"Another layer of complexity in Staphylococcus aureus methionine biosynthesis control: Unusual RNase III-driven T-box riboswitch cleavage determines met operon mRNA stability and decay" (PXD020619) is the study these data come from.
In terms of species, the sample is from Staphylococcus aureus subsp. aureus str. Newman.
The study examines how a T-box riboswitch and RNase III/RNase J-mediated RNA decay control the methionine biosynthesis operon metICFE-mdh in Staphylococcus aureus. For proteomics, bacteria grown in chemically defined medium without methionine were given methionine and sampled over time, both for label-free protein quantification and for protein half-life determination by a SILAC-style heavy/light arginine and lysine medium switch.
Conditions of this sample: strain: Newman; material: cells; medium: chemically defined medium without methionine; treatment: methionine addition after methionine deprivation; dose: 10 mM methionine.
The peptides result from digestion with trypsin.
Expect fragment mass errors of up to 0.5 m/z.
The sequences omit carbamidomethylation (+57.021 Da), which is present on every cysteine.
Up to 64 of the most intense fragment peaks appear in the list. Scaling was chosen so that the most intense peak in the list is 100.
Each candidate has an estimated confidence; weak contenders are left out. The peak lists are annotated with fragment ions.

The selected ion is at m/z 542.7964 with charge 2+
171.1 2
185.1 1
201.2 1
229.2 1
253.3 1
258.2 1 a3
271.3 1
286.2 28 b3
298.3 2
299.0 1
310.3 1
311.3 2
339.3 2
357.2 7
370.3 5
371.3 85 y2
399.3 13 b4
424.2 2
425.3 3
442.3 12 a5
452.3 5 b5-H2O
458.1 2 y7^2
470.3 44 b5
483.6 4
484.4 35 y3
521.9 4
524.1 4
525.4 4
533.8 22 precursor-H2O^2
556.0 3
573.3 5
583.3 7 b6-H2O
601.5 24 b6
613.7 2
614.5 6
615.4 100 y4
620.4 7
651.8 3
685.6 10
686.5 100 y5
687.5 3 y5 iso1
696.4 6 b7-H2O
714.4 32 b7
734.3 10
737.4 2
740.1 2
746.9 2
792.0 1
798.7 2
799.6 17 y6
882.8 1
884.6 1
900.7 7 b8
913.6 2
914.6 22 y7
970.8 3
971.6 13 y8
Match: LGDLAMIWR[+10.0083] (confidence 99%)
Mods: a heavy SILAC label on R9
Elemental formula: C43[13C]6H79N9[15N]4O12S
Calculated monoisotopic mass: 1083.5775 Da
Bonds covered: 8 of 8
Residues whose order the peaks leave open: none